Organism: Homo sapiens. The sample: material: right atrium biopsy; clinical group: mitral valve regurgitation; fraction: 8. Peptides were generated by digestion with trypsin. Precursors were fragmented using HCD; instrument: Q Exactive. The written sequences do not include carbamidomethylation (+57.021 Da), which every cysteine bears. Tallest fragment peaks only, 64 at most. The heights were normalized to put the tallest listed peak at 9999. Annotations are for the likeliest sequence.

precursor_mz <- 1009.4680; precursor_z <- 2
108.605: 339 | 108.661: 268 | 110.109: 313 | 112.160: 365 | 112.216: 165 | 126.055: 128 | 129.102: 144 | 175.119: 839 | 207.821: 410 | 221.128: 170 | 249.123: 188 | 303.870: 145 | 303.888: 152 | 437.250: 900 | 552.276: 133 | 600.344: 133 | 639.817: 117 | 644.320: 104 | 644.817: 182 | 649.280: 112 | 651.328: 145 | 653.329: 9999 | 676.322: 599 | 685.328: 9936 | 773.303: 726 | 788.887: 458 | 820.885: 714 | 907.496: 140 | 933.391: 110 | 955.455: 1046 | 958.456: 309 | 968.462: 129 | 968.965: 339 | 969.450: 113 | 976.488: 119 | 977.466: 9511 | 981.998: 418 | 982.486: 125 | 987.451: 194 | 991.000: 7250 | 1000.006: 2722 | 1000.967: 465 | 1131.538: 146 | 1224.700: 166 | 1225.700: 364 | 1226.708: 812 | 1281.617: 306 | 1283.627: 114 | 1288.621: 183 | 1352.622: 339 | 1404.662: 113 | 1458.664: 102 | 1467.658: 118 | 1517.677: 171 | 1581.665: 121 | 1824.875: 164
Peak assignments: y1 +R (175.119), y3 +VY (437.250), y4 +D (552.276), y11^2 (685.328), y14^2 +GVD (820.885), b2 +TF (249.123), b6 (649.280), b14 (1581.665), y11-NH3 (1352.622), y11-CH4SO^2 (653.329), y11-H2O^2 (676.322), y12-NH3 (1467.658), y14-CH4SO^2 (788.887), b14-CH4SO (1517.677), a2 (221.128), precursor-CH4SO^2 (977.466)
Proposed peptide: TFEGVDPQTTSM(ox)RDVYR
Conf.: probable
Elemental formula: C85H132N24O31S; Monoisotopic mass: 2016.9211 Da; Precursor mass error: +0.2 ppm; Organism: Homo sapiens; Measured neutral mass: 2016.921 Da; Order not shown by the fragments: T1-F2, G4-D6, P7-R13, V15-Y16